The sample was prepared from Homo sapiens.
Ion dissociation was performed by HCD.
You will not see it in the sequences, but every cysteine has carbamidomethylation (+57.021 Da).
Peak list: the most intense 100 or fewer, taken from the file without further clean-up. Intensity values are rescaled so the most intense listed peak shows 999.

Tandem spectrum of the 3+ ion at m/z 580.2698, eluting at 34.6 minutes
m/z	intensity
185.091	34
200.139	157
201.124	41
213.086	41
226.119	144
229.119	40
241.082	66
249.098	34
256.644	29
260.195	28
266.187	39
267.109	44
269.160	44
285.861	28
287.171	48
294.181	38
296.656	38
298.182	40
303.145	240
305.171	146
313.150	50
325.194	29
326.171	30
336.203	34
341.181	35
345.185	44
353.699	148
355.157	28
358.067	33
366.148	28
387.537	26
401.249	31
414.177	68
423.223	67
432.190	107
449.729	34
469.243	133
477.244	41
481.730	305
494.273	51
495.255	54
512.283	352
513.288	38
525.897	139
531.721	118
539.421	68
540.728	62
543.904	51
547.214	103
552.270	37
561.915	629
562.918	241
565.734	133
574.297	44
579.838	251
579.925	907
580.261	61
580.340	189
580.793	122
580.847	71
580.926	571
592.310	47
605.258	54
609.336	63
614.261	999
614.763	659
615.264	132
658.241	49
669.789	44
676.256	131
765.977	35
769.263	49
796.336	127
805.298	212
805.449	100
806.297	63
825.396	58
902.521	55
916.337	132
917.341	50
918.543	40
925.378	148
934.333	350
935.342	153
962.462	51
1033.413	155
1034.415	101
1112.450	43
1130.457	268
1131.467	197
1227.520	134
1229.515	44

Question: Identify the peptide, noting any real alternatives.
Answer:
1. AKSPQPPVEEEDEHF (0.99)

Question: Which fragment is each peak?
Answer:
internal SP	185.091
b2	200.139
internal VE-CO	201.124
internal PQ	226.119
internal VE	229.119
internal EH-H2O	249.098
b5 2+	256.644
internal EH	267.109
b3-H2O	269.160
b3	287.171
internal PPV	294.181
b6-NH3 2+	296.656
y2	303.145
b6 2+	305.171
internal SPQ	313.150
internal PVE	326.171
b7-NH3 2+	345.185
b7 2+	353.699
y3-H2O	414.177
internal PPVE	423.223
y3	432.190
b5-H2O	494.273
b5-NH3	495.255
b5	512.283
b5 iso1	513.288
y4	547.214
internal PPVEE	552.270
y9 2+	565.734
b6-NH3	592.310
y10-H2O 2+	605.258
b6	609.336
y10 2+	614.261
y10 2+ iso1	614.763
y10 2+ iso2	615.264
y5-H2O	658.241
y5	676.256
y6	805.298
b8	805.449
y6 iso1	806.297
y7-H2O	916.337
y7-H2O iso1	917.341
y7	934.333
y7 iso1	935.342
y8	1033.413
y8 iso1	1034.415
y9-H2O	1112.450
y9	1130.457
y9 iso1	1131.467
y10	1227.520

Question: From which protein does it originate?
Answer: Heterogeneous nuclear ribonucleoprotein U (HNRNPU, Q00839), residues 269 to 283.

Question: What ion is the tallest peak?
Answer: The peak at m/z 614.261 is assigned to y10 2+, which represents the last 10 residues (PPVEEEDEHF), charge 2+.

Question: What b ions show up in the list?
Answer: b2, b3, b5, b6, b7 and b8.